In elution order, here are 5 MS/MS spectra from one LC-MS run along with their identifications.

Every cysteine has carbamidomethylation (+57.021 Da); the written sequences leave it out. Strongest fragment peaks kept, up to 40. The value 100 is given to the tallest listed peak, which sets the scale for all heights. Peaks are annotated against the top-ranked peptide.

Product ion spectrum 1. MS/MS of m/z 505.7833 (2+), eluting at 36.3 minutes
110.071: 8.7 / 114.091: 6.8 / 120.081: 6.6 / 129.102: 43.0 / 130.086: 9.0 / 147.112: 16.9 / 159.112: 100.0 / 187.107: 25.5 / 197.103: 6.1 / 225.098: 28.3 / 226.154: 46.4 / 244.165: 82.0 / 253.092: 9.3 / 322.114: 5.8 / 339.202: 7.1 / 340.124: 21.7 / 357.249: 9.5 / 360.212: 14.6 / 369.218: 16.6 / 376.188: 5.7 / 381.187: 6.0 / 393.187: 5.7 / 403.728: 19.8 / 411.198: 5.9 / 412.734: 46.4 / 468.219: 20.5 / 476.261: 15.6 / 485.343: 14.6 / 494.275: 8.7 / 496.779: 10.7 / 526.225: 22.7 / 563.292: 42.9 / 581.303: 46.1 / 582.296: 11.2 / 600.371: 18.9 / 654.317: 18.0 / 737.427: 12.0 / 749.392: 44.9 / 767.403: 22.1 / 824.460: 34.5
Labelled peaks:
mz,ion
147.112,y1
244.165,y2
357.249,y3
485.343,y4
600.371,y5
737.427,y6
369.218,y6 2+
824.460,y7
412.734,y7 2+
187.107,b2
411.198,b4
526.225,b5
654.317,b6
767.403,b7
129.102,y1-H2O
130.086,y1-NH3
226.154,y2-H2O
360.212,y6-H2O 2+
403.728,y7-H2O 2+
393.187,b4-H2O
749.392,b7-H2O
159.112,a2
496.779,precursor-H2O 2+
197.103,int(SH-CO)
225.098,int(SH)
253.092,int(HD)
322.114,int(SHD-H2O)
340.124,int(SHD)
381.187,int(HDK)
468.219,int(SHDK)
494.275,int(HDKL)
110.071,immonium H
Putative IDs: {"SVSHDKLPK": "99%"}
Error: -3.6 ppm; Share of listed intensity explained: 84%; Neutral mass: 1009.552 Da; Order not fixed by the main ion series: S1-V2

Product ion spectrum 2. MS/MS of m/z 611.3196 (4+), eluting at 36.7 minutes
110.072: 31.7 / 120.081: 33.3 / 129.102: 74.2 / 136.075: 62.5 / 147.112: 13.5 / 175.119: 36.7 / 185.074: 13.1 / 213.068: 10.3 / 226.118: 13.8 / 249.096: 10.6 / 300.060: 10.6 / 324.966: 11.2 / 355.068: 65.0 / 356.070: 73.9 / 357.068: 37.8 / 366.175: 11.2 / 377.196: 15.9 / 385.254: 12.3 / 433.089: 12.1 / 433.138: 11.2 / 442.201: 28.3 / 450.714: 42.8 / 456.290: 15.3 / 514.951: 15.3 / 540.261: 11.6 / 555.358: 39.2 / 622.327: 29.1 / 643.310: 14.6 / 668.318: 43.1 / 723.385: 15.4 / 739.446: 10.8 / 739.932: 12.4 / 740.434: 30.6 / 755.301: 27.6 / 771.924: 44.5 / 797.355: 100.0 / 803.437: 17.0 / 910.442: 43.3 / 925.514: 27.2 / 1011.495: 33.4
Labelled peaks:
mz,ion
175.119,y1
385.254,y3
456.290,y4
555.358,y5
803.437,y7
771.924,y13 2+
514.951,y13 3+
622.327,b5
450.714,b7 2+
739.446,y7-CH4SO
442.201,b7-NH3 2+
366.175,int(VEH)
110.072,immonium H
136.075,immonium Y
Putative IDs: {"KQVEHYDPTINKWTM[Oxidation]VAPLR": "90%"}
Error: -1.3 ppm; Share of listed intensity explained: 34%; Neutral mass: 2441.249 Da; Order not fixed by the main ion series: K1-H5, Y6-D7, P8-W13, T14-M15, P18-L19

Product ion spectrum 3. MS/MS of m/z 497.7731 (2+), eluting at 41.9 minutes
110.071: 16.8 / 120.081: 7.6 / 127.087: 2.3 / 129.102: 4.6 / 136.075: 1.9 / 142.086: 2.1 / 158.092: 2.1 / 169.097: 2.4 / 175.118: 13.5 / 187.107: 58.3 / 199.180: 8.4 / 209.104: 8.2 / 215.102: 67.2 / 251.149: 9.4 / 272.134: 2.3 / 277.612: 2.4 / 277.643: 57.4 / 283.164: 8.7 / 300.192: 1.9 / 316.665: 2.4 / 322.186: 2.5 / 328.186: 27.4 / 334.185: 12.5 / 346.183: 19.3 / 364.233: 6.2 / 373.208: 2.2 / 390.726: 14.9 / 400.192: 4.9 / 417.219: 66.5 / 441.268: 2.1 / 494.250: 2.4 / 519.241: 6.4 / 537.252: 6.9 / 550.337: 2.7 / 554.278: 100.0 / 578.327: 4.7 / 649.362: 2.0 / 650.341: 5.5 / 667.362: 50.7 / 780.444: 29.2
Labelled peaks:
mz,ion
175.118,y1
346.183,y3
417.219,y4
554.278,y5
277.643,y5 2+
667.362,y6
334.185,y6 2+
780.444,y7
390.726,y7 2+
215.102,b2
328.186,b3
441.268,b4
578.327,b5
649.362,b6
158.092,y1-NH3
272.134,y2-NH3
400.192,y4-NH3
537.252,y5-NH3
650.341,y6-NH3
187.107,a2
300.192,a3
550.337,a5
209.104,int(HA)
251.149,int(LH)
322.186,int(LHA)
364.233,int(LLH)
110.071,immonium H
Putative IDs: {"DVLLHAGNR": "99%"}
Error: -3.9 ppm; Share of listed intensity explained: 92%; Neutral mass: 993.532 Da; Order not fixed by the main ion series: D1-V2, G7-N8

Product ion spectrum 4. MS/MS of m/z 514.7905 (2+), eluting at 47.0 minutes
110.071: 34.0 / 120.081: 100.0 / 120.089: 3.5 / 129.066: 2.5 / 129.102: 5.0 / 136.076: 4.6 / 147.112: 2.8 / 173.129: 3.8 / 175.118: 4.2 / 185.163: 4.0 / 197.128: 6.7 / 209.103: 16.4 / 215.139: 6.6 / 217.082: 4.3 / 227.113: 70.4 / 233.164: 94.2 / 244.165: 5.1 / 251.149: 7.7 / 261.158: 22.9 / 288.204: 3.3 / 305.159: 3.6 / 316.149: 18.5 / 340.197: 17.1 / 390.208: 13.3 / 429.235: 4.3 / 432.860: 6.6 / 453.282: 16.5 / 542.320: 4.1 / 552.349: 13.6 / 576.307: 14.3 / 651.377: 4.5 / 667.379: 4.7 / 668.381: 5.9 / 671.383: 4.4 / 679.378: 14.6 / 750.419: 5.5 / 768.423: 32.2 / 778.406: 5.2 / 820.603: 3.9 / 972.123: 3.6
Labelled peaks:
mz,ion
227.113,y2
340.197,y3
453.282,y4
552.349,y5
667.379,y6
768.423,y7
261.158,b2
576.307,b5
209.103,y2-H2O
750.419,y7-H2O
233.164,a2
217.082,int(TD)
251.149,int(LH)
316.149,int(TDV)
429.235,int(TDVL)
110.071,immonium H
120.081,immonium F
Putative IDs: {"LFTDVLLHA": "99%"}
Error: -3.7 ppm; Share of listed intensity explained: 80%; Neutral mass: 1027.566 Da; Order not fixed by the main ion series: L1-F2, H8-A9

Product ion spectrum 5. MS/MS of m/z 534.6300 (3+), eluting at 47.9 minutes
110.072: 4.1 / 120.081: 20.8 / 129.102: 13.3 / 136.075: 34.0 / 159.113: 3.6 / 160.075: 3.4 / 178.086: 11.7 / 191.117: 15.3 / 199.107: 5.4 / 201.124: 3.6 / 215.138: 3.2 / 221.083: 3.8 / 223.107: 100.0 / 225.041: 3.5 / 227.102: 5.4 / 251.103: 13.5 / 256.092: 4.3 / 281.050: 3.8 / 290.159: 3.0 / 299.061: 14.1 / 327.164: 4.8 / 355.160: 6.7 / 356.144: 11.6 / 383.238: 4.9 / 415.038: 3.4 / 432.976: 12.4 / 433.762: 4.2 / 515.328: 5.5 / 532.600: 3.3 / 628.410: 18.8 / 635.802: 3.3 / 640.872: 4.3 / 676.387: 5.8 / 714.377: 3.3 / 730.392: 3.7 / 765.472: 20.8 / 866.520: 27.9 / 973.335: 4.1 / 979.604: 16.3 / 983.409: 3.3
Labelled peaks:
mz,ion
515.328,y4
628.410,y5
765.472,y6
383.238,y6 2+
866.520,y7
433.762,y7 2+
979.604,y8
640.872,y11 2+
676.387,y12 2+
251.103,b2
714.377,b13 2+
223.107,a2
215.138,int(LT)
110.072,immonium H
136.075,immonium Y
Putative IDs: {"SYADSVLTHLNLLR": "90%"}
Error: +6.8 ppm; Share of listed intensity explained: 61%; Neutral mass: 1600.868 Da; Order not fixed by the main ion series: S1-Y2, D4-V6, N11-L13

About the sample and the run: Organism: Homo sapiens. MS/MS fragmentation: HCD.